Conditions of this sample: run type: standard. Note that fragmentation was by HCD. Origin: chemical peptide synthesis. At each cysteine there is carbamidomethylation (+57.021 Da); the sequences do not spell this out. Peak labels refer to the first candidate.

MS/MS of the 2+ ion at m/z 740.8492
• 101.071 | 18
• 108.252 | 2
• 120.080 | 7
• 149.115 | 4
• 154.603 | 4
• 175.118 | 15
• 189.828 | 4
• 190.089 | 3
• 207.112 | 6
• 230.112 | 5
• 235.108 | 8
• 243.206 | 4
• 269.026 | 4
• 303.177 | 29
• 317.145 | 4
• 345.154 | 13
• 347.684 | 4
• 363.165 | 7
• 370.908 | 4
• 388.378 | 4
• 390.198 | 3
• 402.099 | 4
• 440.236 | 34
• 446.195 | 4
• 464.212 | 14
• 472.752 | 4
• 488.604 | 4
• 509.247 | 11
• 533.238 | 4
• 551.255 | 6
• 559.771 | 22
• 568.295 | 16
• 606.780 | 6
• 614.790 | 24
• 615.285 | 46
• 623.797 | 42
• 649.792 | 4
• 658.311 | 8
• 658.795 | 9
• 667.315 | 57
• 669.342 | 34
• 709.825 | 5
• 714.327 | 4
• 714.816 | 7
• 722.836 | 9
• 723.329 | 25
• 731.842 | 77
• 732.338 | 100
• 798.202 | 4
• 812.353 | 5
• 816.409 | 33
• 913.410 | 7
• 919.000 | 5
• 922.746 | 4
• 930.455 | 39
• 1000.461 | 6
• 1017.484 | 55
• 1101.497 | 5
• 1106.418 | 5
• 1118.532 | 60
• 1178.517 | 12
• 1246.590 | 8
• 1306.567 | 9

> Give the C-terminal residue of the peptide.
Arginine, R.

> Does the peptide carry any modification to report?
The answer is no.

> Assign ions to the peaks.
175.118 (y1) | 303.177 (y2) | 440.236 (y3) | 568.295 (y4) | 669.342 (y5) | 816.409 (y6) | 930.455 (y7) | 1017.484 (y8) | 509.247 (y8++) | 1118.532 (y9) | 559.771 (y9++) | 1246.590 (y10) | 623.797 (y10++) | 667.315 (y11++) | 235.108 (b2) | 363.165 (b3) | 464.212 (b4) | 812.353 (b7) | 913.410 (b8) | 1178.517 (b10) | 1306.567 (b11) | 1000.461 (y8-NH3) | 1101.497 (y9-NH3) | 614.790 (y10-H2O++) | 615.285 (y10-NH3++) | 658.311 (y11-H2O++) | 658.795 (y11-NH3++) | 345.154 (b3-H2O) | 533.238 (b5-H2O) | 207.112 (a2) | 731.842 (precursor-H2O++) | 732.338 (precursor-NH3++) | 230.112 (internal QT) | 317.145 (internal SQT) | 101.071 (immonium Q) | 120.080 (immonium F)

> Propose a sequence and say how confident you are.
FSQTSNFTQHQR
Certainty: 99%

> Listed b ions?
b2, b3, b4, b7, b8, b10 and b11.

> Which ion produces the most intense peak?
m/z 732.338: precursor-NH3++, the whole peptide after loss of ammonia.

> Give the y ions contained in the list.
y1, y2, y3, y4, y5, y6, y7, y8, y9, y10 and y11.